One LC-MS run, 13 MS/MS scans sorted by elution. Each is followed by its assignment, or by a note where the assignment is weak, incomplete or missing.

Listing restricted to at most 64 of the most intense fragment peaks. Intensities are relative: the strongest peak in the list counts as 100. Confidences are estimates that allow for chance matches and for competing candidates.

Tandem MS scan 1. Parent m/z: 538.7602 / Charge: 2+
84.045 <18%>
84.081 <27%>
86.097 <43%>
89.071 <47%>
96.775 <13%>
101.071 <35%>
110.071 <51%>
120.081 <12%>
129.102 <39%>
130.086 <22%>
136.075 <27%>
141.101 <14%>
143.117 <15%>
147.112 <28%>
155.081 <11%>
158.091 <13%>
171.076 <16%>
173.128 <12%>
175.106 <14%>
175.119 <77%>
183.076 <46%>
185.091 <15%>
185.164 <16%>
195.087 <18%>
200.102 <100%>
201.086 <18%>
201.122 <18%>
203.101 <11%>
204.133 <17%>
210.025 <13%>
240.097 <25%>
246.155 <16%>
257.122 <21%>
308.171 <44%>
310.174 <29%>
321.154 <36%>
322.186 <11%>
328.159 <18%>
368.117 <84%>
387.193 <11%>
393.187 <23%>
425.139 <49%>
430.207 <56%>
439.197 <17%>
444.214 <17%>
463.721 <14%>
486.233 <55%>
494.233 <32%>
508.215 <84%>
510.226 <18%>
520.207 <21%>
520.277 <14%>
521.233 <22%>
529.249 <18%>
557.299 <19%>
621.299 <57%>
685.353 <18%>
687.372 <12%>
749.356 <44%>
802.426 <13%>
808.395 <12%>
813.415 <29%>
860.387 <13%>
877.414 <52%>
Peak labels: 175.119 y1+, 246.155 y2+, 393.187 y3+, 508.215 y4+, 621.299 y5+, 749.356 y6+, 877.414 y7+, 200.102 b2+, 328.159 b3+, 158.091 y1-NH3+, 444.214 y4-CH4SO+, 557.299 y5-CH4SO+, 685.353 y6-CH4SO+, 813.415 y7-CH4SO+, 860.387 y7-NH3+, 183.076 b2-NH3+, 84.045 imm Q-NH3, 86.097 imm L/I, 101.071 imm Q
Best hit: AQQQLN(deam)M(ox)AR
Assignment confidence: high
Formula: C42H73N15O16S; Precursor error: -2.0 ppm; Share of listed intensity explained: 40%; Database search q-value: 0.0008

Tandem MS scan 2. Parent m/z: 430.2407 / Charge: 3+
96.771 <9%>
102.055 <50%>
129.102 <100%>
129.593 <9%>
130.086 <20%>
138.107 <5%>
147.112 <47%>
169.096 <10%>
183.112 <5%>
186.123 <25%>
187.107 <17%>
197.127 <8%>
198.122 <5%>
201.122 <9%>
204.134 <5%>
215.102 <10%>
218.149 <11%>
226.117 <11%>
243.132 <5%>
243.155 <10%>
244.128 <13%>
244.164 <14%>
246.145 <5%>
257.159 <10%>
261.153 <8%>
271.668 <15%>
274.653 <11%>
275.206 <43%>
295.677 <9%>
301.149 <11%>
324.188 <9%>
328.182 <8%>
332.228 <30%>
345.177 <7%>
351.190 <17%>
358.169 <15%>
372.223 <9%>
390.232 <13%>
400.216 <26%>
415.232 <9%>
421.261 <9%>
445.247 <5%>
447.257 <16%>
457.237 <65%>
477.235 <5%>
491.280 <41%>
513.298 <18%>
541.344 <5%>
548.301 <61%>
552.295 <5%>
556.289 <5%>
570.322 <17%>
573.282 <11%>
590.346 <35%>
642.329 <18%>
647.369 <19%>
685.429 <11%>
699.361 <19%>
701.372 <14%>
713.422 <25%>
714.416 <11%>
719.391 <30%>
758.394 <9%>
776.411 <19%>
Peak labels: 147.112 y1+, 275.206 y2+, 138.107 y2++, 390.232 y3+, 491.280 y4+, 246.145 y4++, 590.346 y5+, 295.677 y5++, 776.411 y6+, 445.247 y7++, 552.295 y9++, 186.123 b2+, 301.149 b3+, 400.216 b4+, 513.298 b5+, 699.361 b6+, 129.102 y1-H2O+, 130.086 y1-NH3+, 129.593 y2-NH3++, 372.223 y3-H2O+, 187.107 y3-NH3++, 758.394 y6-H2O+, 169.096 b2-NH3+, 328.182 int(DVI), 345.177 int(TDK)
Best hit: GKDVIE(cam)VTDKK
Assignment confidence: low
Runners-up: GKD(cam)VIEVTDKK (very low); GKDVIEVTDK(cam)K (very low); (cam)-GKDVIEVTDKK (very low)
The peaks do not settle the modification site.

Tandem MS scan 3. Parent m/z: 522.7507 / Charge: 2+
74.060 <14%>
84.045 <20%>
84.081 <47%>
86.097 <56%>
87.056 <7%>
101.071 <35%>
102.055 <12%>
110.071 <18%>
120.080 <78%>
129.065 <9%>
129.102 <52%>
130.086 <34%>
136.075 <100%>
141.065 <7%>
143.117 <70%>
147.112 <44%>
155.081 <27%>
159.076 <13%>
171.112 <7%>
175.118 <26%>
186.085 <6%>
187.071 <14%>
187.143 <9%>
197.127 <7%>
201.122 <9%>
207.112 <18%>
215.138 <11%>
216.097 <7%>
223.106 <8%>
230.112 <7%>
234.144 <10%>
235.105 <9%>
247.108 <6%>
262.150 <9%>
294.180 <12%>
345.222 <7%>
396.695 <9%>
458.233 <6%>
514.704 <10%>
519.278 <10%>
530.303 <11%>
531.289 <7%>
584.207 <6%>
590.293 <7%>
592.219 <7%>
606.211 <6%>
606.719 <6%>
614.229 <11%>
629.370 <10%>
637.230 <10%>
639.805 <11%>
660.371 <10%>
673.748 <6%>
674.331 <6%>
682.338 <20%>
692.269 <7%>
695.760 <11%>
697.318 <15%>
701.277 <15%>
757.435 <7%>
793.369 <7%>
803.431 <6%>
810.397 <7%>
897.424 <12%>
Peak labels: 147.112 y1+, 234.144 y2+, 519.278 y5+, 682.338 y6+, 810.397 y7+, 897.424 y8+, 235.105 b2+, 129.102 y1-H2O+, 130.086 y1-NH3+, 793.369 y7-NH3+, 396.695 y7-H2O++, 207.112 a2+, 84.045 imm E-H2O, 84.081 imm K-NH3, 101.071 imm Q, 102.055 imm E, 120.080 imm F, 136.075 imm Y
Best hit: FSQYGEVSK
Assignment confidence: high
Formula: C47H69N11O16; Precursor error: -5.3 ppm; Share of listed intensity explained: 48%; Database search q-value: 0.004

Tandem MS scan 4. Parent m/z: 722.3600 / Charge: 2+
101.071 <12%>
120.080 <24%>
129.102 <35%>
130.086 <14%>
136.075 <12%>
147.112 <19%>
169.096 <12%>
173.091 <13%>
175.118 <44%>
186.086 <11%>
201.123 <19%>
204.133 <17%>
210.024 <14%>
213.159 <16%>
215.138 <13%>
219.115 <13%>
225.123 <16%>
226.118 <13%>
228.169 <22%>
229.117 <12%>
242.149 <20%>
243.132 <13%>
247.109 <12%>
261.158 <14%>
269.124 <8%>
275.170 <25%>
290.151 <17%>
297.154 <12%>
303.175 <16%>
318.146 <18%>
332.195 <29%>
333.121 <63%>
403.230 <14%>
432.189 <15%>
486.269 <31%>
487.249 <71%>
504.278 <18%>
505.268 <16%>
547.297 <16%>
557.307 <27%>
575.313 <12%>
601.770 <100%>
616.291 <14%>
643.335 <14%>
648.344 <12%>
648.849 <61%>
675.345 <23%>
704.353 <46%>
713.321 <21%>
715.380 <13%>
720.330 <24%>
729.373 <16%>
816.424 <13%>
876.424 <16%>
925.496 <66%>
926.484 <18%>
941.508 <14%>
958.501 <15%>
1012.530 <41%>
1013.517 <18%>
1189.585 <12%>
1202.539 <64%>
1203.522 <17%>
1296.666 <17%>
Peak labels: 147.112 y1+, 487.249 y4+, 616.291 y5+, 729.373 y6+, 925.496 y8+, 1012.530 y9+, 186.086 b2+, 333.121 b3+, 432.189 b4+, 129.102 y1-H2O+, 130.086 y1-NH3+, 201.123 y2-NH3+, 547.297 y10-H2O++, 269.124 b3-CH4SO+, 318.146 int(AM(ox)V)
Best hit: NAM(ox)VSPVLEPD(cam)AK
Assignment confidence: low

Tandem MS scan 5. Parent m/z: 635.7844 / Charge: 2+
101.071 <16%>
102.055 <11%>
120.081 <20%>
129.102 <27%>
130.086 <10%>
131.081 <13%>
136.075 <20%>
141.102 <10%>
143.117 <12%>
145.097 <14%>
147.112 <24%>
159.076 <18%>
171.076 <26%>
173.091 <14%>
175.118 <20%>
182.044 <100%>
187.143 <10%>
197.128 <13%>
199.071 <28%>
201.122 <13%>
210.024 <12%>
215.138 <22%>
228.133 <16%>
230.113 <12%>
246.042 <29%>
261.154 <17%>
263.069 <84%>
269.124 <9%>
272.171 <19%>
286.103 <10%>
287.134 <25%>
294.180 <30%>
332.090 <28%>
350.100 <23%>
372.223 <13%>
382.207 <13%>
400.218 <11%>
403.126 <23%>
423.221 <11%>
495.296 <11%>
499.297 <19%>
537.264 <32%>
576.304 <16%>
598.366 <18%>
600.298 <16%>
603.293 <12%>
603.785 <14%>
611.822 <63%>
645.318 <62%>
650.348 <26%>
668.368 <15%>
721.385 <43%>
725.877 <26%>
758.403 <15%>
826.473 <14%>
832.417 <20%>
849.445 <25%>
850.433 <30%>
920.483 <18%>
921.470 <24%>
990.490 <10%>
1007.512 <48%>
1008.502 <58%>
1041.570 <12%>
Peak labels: 147.112 y1+, 294.180 y2+, 423.221 y3+, 537.264 y4+, 650.348 y5+, 721.385 y6+, 850.433 y7+, 921.470 y8+, 1008.502 y9+, 263.069 b2+, 350.100 b3+, 129.102 y1-H2O+, 130.086 y1-NH3+, 832.417 y7-H2O+, 990.490 y9-H2O+, 199.071 b2-CH4SO+, 286.103 b3-CH4SO+, 332.090 b3-H2O+, 403.126 b4-H2O+, 603.785 prec-CH4SO++, 102.055 imm E, 120.081 imm F
Best hit: DM(ox)SAQ(deam)ALNEFK
Assignment confidence: fairly high
Runners-up: DM(ox)SAQALNEFK with an M+1 precursor (very low)
The 1 Da shift has two readings: isotope or deamidation.
Formula: C53H83N13O21S; Precursor error: -0.4 ppm; Share of listed intensity explained: 40%; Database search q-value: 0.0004

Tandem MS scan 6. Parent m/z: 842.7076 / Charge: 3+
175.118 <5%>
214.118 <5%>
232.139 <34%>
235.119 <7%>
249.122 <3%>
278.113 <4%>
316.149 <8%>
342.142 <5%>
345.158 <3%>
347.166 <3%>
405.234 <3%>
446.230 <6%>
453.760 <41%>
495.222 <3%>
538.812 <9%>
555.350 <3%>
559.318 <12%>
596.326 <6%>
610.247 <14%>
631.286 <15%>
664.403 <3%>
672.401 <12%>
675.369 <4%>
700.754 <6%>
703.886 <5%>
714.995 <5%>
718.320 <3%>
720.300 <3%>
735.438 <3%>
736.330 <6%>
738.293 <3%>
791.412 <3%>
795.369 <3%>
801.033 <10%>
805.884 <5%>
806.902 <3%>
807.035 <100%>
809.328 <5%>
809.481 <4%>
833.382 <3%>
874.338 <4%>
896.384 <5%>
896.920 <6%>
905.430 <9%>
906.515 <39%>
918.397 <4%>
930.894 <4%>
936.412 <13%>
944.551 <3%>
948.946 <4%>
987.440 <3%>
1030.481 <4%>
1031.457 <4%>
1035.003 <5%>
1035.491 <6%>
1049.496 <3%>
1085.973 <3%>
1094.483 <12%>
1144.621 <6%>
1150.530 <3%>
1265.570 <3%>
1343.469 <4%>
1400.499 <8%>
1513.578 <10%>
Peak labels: 446.230 y3+, 559.318 y4+
Best hit: C(cam)AC(cam)PKC(cam)TC(cam)MVAEESAIVLQGK(glut)
Assignment confidence: low

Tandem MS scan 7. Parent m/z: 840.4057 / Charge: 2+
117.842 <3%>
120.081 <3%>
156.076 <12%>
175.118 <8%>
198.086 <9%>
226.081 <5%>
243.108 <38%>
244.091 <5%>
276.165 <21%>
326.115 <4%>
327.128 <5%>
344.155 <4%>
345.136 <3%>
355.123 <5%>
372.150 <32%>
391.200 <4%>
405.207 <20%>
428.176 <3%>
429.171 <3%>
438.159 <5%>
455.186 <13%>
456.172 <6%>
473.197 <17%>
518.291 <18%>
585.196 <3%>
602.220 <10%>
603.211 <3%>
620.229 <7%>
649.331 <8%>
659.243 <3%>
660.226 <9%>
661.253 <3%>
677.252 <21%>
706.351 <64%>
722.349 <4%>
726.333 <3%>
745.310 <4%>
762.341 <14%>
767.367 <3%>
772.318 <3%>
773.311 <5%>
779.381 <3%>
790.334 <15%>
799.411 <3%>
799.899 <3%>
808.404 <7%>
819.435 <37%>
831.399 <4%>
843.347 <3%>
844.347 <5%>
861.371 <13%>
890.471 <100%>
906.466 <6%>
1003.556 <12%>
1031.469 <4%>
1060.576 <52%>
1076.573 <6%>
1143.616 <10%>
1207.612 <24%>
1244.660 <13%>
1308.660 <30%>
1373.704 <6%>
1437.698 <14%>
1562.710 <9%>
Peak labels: 175.118 y1+, 276.165 y2+, 405.207 y3+, 518.291 y4+, 649.331 y5+, 706.351 y6+, 819.435 y7+, 890.471 y8+, 1003.556 y9+, 1060.576 y10+, 1207.612 y11+, 1308.660 y12+, 1437.698 y13+, 243.108 b2+, 372.150 b3+, 473.197 b4+, 620.229 b5+, 677.252 b6+, 790.334 b7+, 861.371 b8+, 1031.469 b10+, 1143.616 y11-CH4SO+, 1244.660 y12-CH4SO+, 1373.704 y13-CH4SO+, 767.367 y14-H2O++, 226.081 b2-NH3+, 355.123 b3-NH3+, 455.186 b4-H2O+, 456.172 b4-NH3+, 602.220 b5-H2O+, 659.243 b6-H2O+, 660.226 b6-NH3+, 726.333 b7-CH4SO+, 772.318 b7-H2O+, 773.311 b7-NH3+, 844.347 b8-NH3+, 344.155 a3+, 762.341 a7+, 808.404 prec-CH4SO++, 831.399 prec-H2O++, 244.091 int(NE), 327.128 int(NET-H2O), 345.136 int(NET)
Best hit: (cam)-ANETM(ox)GIALGMIETR
Assignment confidence: very low

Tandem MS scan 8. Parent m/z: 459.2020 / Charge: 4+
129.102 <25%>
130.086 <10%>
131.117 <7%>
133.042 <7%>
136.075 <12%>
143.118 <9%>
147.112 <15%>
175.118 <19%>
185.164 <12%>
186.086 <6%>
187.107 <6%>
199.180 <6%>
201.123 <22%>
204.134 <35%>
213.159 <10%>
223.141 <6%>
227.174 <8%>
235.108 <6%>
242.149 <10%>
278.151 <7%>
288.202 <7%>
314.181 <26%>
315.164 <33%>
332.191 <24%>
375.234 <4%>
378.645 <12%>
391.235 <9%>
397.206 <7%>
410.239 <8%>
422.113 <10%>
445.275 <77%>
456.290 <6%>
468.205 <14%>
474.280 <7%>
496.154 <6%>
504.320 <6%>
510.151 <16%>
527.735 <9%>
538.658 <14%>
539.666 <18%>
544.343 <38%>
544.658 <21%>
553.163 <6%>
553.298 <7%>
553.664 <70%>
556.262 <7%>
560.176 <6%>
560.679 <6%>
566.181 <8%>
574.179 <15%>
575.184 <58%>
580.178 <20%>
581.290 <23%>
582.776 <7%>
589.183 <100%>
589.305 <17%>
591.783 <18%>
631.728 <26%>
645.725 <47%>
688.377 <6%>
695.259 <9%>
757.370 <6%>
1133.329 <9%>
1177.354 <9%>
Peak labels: 147.112 y1+, 204.134 y2+, 332.191 y3+, 445.275 y4+, 223.141 y4++, 544.343 y5+, 556.262 y10++, 591.783 y11++, 422.113 b3+, 553.163 b4+, 1177.354 b10+, 129.102 y1-H2O+, 130.086 y1-NH3+, 187.107 y2-NH3+, 314.181 y3-H2O+, 315.164 y3-NH3+, 582.776 y11-H2O++, 133.042 a1+
Best hit: C(cam)TC(cam)MVAEESAIVLQGK with a calcium ion in place of two protons (+37.947 Da) (unlocalised)
Assignment confidence: fairly high

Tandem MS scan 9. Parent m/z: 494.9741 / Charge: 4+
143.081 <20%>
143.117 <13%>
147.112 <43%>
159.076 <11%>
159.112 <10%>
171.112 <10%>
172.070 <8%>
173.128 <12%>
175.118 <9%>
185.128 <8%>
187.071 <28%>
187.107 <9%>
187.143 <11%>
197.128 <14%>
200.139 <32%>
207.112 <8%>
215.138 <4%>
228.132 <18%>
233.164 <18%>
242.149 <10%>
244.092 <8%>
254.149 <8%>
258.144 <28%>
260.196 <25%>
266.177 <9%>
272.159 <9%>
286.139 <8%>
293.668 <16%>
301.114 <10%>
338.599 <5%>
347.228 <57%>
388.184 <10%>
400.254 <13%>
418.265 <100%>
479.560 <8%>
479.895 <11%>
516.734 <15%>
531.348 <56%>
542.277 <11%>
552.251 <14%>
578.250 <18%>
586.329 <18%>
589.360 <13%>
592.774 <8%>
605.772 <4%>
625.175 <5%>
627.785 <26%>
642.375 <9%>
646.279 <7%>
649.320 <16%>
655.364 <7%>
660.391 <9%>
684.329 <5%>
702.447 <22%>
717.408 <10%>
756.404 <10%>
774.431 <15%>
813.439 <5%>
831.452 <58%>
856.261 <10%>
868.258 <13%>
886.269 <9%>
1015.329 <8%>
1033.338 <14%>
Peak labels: 147.112 y1+, 260.196 y2+, 347.228 y3+, 418.265 y4+, 531.348 y5+, 266.177 y5++, 660.391 y6+, 717.408 y7+, 774.431 y8+, 831.452 y9+, 143.081 b2+, 242.149 b3+, 886.269 b10+, 1033.338 b11+, 400.254 y4-H2O+, 642.375 y6-H2O+, 813.439 y9-H2O+, 868.258 b10-H2O+, 1015.329 b11-H2O+, 143.117 int(AV-CO), 159.076 int(SA), 159.112 int(VS-CO), 171.112 int(AV), 172.070 int(GGG), 185.128 int(LA), 187.071 int(GE), 187.107 int(VS), 228.132 int(IGG), 244.092 int(GGE), 254.149 int(LAS-H2O), 258.144 int(AVS), 272.159 int(LAS), 301.114 int(GGGE)
Best hit: AAVSADSSGSFIGGGELASLK, carrying an iron(III) ion in place of three protons (+52.911 Da) at an undetermined site
Assignment confidence: fairly high

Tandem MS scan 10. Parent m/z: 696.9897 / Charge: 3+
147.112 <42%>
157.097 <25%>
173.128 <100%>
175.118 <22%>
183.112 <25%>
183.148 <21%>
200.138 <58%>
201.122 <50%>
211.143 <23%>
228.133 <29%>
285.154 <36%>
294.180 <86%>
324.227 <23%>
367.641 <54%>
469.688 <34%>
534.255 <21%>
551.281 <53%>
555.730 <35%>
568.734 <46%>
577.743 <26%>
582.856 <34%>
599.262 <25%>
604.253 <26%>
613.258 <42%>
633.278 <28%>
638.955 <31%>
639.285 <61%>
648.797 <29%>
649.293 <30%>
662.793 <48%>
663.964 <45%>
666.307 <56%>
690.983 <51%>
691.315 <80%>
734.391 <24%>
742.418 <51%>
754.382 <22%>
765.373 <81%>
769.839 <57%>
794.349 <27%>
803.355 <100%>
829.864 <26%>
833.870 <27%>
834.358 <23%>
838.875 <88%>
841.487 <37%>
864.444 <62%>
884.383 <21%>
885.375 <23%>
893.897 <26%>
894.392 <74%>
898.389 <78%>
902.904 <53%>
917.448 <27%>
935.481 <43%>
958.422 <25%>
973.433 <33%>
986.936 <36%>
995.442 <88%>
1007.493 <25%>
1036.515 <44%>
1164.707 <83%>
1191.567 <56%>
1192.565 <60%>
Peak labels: 147.112 y1+, 294.180 y2+, 551.281 y4+, 666.307 y5+, 765.373 y6+, 864.444 y7+, 935.481 y8+, 1036.515 y9+, 803.355 y14++, 838.875 y15++, 902.904 y16++, 995.442 y18++, 663.964 y18+++, 157.097 b2+, 285.154 b3+, 534.255 y4-NH3+, 1191.567 y11-NH3+, 794.349 y14-H2O++, 829.864 y15-H2O++, 893.897 y16-H2O++, 894.392 y16-NH3++, 958.422 y17-NH3++, 986.936 y18-NH3++, 690.983 prec-H2O+++, 691.315 prec-NH3+++, 1192.565 y11-NH3+ isotope
Best hit: VGQQAPDFTATAVVDQEFK and a potassium ion in place of a proton (+37.956 Da), position not fixed by the fragments
Assignment confidence: fairly high

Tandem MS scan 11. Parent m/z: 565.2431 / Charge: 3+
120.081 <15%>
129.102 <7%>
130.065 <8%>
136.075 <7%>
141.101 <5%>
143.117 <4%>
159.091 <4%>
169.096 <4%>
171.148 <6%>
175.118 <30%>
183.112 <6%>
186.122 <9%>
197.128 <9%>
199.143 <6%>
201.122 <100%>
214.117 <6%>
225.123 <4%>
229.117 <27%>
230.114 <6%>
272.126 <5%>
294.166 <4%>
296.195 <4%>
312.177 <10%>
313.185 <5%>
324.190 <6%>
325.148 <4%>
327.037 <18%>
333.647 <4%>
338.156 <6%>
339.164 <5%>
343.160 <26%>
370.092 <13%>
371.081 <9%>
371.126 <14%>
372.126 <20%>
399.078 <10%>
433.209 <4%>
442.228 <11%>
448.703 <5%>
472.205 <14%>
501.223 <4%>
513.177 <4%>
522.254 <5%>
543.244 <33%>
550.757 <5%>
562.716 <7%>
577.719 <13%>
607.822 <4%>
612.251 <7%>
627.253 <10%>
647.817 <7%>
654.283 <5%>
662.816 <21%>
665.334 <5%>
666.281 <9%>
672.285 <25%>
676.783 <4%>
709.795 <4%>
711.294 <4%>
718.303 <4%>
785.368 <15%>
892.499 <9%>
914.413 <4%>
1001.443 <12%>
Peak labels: -
Best hit: none found

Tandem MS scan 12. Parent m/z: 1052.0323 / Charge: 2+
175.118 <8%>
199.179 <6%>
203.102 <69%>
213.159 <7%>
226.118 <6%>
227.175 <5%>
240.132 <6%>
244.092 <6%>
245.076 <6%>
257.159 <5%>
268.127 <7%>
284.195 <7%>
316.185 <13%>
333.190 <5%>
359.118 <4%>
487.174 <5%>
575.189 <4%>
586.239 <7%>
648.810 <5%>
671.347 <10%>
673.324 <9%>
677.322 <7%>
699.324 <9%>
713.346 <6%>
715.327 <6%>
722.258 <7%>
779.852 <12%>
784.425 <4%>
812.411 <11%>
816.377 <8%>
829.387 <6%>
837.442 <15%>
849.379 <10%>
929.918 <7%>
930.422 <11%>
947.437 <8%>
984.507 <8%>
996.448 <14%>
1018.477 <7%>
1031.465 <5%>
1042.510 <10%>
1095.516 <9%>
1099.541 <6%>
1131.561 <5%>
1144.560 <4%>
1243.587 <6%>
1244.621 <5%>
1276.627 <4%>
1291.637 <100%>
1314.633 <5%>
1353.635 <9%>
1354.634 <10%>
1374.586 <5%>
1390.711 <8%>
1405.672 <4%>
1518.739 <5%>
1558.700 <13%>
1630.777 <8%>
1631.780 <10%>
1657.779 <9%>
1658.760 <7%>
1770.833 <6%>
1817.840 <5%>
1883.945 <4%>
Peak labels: 175.118 y1+, 333.190 y3+, 849.379 y8+, 996.448 y9+, 1095.516 y10+, 1291.637 y12+, 1390.711 y13+, 227.175 b2+, 713.346 b6+, 812.411 b7+, 930.422 y17-NH3++, 199.179 a2+, 359.118 int(DQD), 487.174 int(DQDQ)
Best hit: LIDQDQVPVVFGGWTS(fo)ASR
Assignment confidence: very low
Runners-up: LIDQDQVPVVFGGWT(fo)SASR (very low); LIDQDQVPVVFGGWTSAS(fo)R (very low)
The peaks do not settle the modification site.

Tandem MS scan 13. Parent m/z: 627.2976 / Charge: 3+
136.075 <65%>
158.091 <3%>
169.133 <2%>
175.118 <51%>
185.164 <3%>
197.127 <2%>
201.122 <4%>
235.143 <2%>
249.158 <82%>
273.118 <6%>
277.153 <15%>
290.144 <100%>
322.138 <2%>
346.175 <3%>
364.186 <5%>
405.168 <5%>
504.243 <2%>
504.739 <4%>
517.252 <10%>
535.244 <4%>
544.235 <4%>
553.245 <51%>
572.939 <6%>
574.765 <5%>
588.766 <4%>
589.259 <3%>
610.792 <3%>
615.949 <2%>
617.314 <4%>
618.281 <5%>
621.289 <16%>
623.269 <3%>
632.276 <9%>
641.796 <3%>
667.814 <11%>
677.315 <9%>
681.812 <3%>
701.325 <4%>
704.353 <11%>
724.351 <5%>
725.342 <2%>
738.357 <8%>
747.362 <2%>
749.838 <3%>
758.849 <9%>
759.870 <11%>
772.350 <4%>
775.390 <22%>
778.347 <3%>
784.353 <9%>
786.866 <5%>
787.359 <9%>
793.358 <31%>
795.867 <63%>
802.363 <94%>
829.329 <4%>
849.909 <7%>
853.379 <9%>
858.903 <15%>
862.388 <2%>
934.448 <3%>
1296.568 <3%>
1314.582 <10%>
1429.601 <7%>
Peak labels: 175.118 y1+, 290.144 y2+, 405.168 y3+, 617.314 y5+, 704.353 y6+, 775.390 y7+, 641.796 y12++, 677.315 y13++, 758.849 y14++, 802.363 y15++, 535.244 y15+++, 858.903 y16++, 572.939 y16+++, 277.153 b2+, 364.186 b3+, 158.091 y1-NH3+, 273.118 y2-NH3+, 749.838 y14-H2O++, 793.358 y15-H2O++, 849.909 y16-H2O++, 346.175 b3-H2O+, 249.158 a2+, 621.289 prec-H2O+++, 201.122 int(IS), 322.138 int(SYA), 136.075 imm Y
Best hit: YISYALLAGDASVLDDR plus a potassium ion in place of a proton (+37.956 Da), site not determined
Assignment confidence: fairly high

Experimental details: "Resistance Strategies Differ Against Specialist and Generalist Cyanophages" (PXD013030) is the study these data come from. Sample conditions: organism: Synechococcus; treatment: cyanophage infection. Protein digestion was performed with trypsin. MS/MS on Q Exactive, fragmentation by HCD.